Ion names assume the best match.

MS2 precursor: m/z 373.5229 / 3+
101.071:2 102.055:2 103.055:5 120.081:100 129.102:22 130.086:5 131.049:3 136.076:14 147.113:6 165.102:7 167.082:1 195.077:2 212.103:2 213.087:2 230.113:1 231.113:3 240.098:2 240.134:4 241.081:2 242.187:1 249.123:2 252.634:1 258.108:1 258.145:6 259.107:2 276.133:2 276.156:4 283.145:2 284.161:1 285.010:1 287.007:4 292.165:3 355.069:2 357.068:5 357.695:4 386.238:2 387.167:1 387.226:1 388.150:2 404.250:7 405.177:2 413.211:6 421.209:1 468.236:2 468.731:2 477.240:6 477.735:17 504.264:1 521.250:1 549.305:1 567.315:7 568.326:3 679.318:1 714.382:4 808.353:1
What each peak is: [(101.071, "Q immonium"), (102.055, "E immonium"), (120.081, "F immonium"), (129.102, "y1-H2O"), (130.086, "y1-NH3"), (136.076, "Y immonium"), (147.113, "y1"), (230.113, "internal QE-CO"), (240.098, "internal QE-H2O"), (258.108, "internal QE"), (258.145, "y2-H2O"), (259.107, "b2-NH3"), (276.133, "b2"), (276.156, "y2"), (284.161, "y4++"), (292.165, "internal YK"), (357.695, "y5++"), (386.238, "y3-H2O"), (387.167, "b3-H2O"), (387.226, "y3-NH3"), (388.150, "b3-NH3"), (404.250, "y3"), (405.177, "b3"), (413.211, "y6-H2O++"), (421.209, "internal YKE"), (477.240, "y7-H2O++"), (477.735, "y7-NH3++"), (549.305, "y4-H2O"), (567.315, "y4"), (714.382, "y5")]
Sequences that fit:
1) FQEFYKEK: high
Modifications: none
Chemical formula: C54H75N11O15
Calculated mass: 1117.5444 Da
Error: +2.2 ppm
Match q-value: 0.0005
Source protein: Large ribosomal subunit protein uL5 (rplE, Q2SU39)
Species: Burkholderia thailandensis

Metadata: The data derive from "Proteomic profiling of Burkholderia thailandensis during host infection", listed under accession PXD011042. Species listed for the study: Homo sapiens and Burkholderia thailandensis. Experimental condition: extract: total lysate (input); fraction: gel band 9. Enzymatic digestion was performed using trypsin. Spectra were acquired on Q Exactive.